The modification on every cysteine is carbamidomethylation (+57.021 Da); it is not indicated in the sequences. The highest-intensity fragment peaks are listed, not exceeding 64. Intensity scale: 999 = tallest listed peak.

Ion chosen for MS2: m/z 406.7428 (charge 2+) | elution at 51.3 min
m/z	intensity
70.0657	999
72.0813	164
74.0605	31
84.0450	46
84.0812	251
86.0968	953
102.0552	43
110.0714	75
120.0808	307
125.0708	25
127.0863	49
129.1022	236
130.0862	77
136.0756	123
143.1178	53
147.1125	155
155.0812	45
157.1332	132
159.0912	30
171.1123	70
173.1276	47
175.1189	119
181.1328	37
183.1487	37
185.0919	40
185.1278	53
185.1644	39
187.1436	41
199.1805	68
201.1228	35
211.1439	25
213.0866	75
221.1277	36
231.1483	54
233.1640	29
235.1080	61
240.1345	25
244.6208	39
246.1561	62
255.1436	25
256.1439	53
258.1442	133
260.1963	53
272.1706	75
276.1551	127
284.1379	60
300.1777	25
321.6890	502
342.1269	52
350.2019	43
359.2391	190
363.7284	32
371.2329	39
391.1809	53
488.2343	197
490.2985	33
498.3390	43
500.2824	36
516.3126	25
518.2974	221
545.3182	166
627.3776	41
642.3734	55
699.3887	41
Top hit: LGPWIAR, probability 0.99
Modified residues: none | Chemical formula: C39H61N11O8 | Monoisotopic mass: 811.4705 Da | Precursor error: +0.7 ppm | Bond coverage: 6 of 6 | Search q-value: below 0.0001 | Protein match: Ferrochelatase (100119423, A0A7M7G4K2) | Position in protein: 81-87 | Organism: Nasonia vitripennis | Stretches of unproven order: none
Ions assigned:
70.0657	999	immonium P
72.0813	164	n/a
74.0605	31	n/a
84.0450	46	n/a
84.0812	251	n/a
86.0968	953	immonium L/I
102.0552	43	n/a
110.0714	75	n/a
120.0808	307	n/a
125.0708	25	n/a
127.0863	49	internal GP-28
129.1022	236	n/a
130.0862	77	n/a
136.0756	123	n/a
143.1178	53	a2
147.1125	155	n/a
155.0812	45	internal GP
157.1332	132	internal IA-28
159.0912	30	immonium W
171.1123	70	b2
173.1276	47	n/a
175.1189	119	y1
181.1328	37	n/a
183.1487	37	n/a
185.0919	40	n/a
185.1278	53	internal IA
185.1644	39	n/a
187.1436	41	n/a
199.1805	68	n/a
201.1228	35	n/a
211.1439	25	n/a
213.0866	75	n/a
221.1277	36	n/a
231.1483	54	n/a
233.1640	29	n/a
235.1080	61	n/a
240.1345	25	n/a
244.6208	39	n/a
246.1561	62	y2
255.1436	25	n/a
256.1439	53	internal PW-28
258.1442	133	n/a
260.1963	53	n/a
272.1706	75	n/a
276.1551	127	n/a
284.1379	60	internal PW
300.1777	25	n/a
321.6890	502	y5^2
342.1269	52	n/a
350.2019	43	y6^2
359.2391	190	y3
363.7284	32	n/a
371.2329	39	n/a
391.1809	53	n/a
488.2343	197	n/a
490.2985	33	n/a
498.3390	43	n/a
500.2824	36	n/a
516.3126	25	n/a
518.2974	221	n/a
545.3182	166	y4
627.3776	41	n/a
642.3734	55	y5
699.3887	41	y6

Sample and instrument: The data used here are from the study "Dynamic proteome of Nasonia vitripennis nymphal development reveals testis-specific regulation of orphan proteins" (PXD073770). The origin of the sample is Nasonia vitripennis. The peptides result from digestion with trypsin. Run on Q Exactive HF.